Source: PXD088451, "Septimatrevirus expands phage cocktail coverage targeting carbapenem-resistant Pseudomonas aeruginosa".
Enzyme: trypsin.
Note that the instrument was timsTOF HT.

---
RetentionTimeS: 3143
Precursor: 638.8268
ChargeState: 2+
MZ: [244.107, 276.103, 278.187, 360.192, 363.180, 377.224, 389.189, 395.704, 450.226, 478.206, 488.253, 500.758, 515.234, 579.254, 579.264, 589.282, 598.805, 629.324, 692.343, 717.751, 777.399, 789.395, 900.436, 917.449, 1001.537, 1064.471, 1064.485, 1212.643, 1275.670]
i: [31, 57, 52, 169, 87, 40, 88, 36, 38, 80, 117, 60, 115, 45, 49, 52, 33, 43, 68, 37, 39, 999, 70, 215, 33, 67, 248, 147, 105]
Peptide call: VLM[+15.9949]QPLTDMGR
P(correct): 99%
Other possibilities: n/a
Monoisotopic mass: 1275.6315 Da
Precursor error: +5.9 ppm
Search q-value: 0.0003
Assignments:
M[+15.9949]Q internal 276.103
b3 360.192
y3 363.180
y8-18(2+) 450.226
y4 478.206
b4 488.253
y5 579.254
y10(2+) 589.282
y6 692.343
y7 789.395
y8 917.449
y9 1064.485